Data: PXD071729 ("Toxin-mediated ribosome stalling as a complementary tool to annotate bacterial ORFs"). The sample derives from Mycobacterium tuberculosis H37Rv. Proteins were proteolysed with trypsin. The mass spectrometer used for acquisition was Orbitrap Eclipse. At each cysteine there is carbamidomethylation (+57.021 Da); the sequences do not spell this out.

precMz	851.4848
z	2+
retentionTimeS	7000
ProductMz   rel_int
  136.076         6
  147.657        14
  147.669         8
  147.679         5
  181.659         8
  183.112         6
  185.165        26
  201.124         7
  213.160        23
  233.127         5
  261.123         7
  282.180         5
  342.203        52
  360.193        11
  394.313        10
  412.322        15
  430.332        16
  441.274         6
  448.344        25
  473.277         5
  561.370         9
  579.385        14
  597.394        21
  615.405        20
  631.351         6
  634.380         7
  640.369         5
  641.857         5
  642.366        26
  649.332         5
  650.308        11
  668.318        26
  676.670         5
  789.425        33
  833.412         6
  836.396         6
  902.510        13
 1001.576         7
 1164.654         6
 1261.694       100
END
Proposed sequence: VIEVPYVLPFLAEGR
Posterior probability: 98%
Formula: C82H128N18O21 | Theoretical neutral mass: 1700.9501 Da | Bond coverage: 6 of 14 | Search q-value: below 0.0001 | Source protein: Probable integral membrane cytochrome D ubiquinol oxidase (Subunit I) CydA (Cytochrome BD-I oxidase subunit I) (cydA, L7N662) | Residues: 291-305 | Species: Mycobacterium tuberculosis | Precursor neutral mass: 1700.955 Da | Stretches of unproven order: V1-I2, P5-Y6, P9-R15
Annotation: 136.08 is imm. Y, 185.17 is a2, 213.16 is b2, 233.13 is int PY-CO, 261.12 is int PY, 342.20 is b3, 360.19 is int VPY, 441.27 is b4, 473.28 is int PYVL, 631.35 is y11++, 789.43 is y7, 902.51 is y8, 1001.58 is y9, 1261.69 is y11